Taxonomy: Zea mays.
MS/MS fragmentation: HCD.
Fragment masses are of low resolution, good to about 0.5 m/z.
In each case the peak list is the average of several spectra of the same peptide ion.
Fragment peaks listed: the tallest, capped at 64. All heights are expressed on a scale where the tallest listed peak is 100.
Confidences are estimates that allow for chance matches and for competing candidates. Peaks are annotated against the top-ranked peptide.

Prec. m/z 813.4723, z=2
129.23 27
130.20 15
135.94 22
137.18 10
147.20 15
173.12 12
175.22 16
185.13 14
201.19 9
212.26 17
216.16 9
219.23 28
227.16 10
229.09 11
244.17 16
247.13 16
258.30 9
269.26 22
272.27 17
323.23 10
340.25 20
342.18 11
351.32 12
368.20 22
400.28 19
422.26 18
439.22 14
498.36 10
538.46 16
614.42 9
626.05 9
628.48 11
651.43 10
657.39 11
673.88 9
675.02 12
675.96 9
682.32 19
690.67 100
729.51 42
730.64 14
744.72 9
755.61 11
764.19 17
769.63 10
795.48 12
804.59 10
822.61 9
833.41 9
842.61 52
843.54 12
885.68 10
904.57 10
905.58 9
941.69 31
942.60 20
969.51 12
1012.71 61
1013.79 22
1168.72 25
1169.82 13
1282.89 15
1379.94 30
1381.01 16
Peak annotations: 147.20 [y1 +K] | 244.17 [y2 +P] | 400.28 [y3 +R] | 628.48 [y5 +LD] | 729.51 [y6 +T] | 842.61 [y7 +I] | 941.69 [y8 +V] | 1012.71 [y9 +A] | 1168.72 [y11 +GV] | 1282.89 [y12 +N] | 1379.94 [y13 +P] | 690.67 [y13++] | 764.19 [y14++ +F] | 247.13 [b2 +VF] | 614.42 [b6] | 129.23 [y1-H2O] | 227.16 [y2-NH3] | 229.09 [b2-H2O] | 219.23 [a2] | 498.36 [b5-NH3 or y4-NH3] | 804.59 [precursor-H2O++] | 730.64 [y6 13C] | 843.54 [y7 13C] | 942.60 [y8 13C] | 1013.79 [y9 13C] | 1169.82 [y11 13C] | 1381.01 [y13 13C]
Matches:
* VFPNGVAVITLDRPK - near certain, 99%
Elemental formula: C75H124N20O20
Matched intensity: 58%
Bond coverage: 12 of 14